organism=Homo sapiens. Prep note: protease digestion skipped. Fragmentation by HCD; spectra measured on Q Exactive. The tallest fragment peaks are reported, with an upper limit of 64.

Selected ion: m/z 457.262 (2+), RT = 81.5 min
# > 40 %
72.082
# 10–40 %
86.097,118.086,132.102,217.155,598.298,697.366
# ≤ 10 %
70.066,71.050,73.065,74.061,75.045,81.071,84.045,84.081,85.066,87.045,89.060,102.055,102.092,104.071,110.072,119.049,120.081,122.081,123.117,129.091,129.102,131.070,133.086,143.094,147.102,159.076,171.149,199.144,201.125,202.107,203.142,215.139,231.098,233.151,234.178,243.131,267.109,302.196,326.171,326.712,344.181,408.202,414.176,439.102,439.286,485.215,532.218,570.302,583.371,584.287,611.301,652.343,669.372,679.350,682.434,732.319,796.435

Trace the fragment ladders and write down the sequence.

Precursor m/z 457.262, charge 2+, neutral mass 912.509 Da.

b ladder as read from the N-terminus, with a proton (1.007) as the base:
b2 267.109: +266.102 = maybe E + H; order not shown
b3 414.176: +147.067 = F
b4 485.215: +71.039 = A
b5 598.298: +113.083 = L/I
b6 697.366: +99.068 = V
b7 796.435: +99.069 = V
MH+ less water exceeds the last b ion by 99.07, corresponding to V

Result: <gap 266.102>FALVVV, incomplete where a mass is shown. L is written for L/I.

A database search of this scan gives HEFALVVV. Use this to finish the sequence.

- HE: calculated 266.102, observed 266.102
The peptide's calculated mass is 912.507 Da.

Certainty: confident
Peak assignments: 118.086 -> y1 +V; 217.155 -> y2 +V; 267.109 -> b2 +HE; 414.176 -> b3 +F; 485.215 -> b4 +A; 598.298 -> b5 +L; 697.366 -> b6 +V; 796.435 -> b7 +V; 199.144 -> y2-H2O; 679.350 -> b6-H2O; 570.302 -> a5; 669.372 -> a6; 72.082 -> V immonium; 84.045 -> E-H2O immonium; 86.097 -> L/I immonium; 102.055 -> E immonium; 110.072 -> H immonium; 120.081 -> F immonium